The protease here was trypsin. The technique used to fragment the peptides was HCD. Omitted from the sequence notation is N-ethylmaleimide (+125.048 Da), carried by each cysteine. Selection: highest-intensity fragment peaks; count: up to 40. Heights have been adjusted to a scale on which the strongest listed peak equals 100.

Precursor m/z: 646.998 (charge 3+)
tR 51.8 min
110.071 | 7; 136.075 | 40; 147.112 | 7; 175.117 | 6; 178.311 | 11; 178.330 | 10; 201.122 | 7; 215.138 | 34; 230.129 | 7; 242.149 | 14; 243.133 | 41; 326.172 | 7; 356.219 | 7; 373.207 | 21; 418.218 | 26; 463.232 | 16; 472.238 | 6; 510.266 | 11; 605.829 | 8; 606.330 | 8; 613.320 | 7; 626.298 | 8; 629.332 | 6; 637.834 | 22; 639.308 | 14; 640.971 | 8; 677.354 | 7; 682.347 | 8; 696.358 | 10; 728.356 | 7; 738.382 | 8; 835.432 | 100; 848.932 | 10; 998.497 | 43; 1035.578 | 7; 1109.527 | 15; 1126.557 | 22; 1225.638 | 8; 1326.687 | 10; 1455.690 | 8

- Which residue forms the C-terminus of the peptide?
  Lysine, K.

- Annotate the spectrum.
  Imm-H 110.071 | Imm-Y 136.075 | y1 147.112 | int(TV) 201.122 | a2 215.138 | int(LQ) 242.149 | b2 243.133 | int(PVE) 326.172 | b3 356.219 | y3 373.207 | y7²⁺ 418.218 | int(PVEH) 463.232 | int(LQET) 472.238 | y4 510.266 | b5 613.320 | y5 639.308 | b6-H2O 696.358 | y12²⁺ 728.356 | y6 738.382 | y7 835.432 | y14²⁺ 848.932 | y8 998.497 | y9-NH3 1109.527 | y9 1126.557 | y10 1225.638 | y11 1326.687 | y12 1455.690

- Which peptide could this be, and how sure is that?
  IELQETVQYPVEHPEK 99%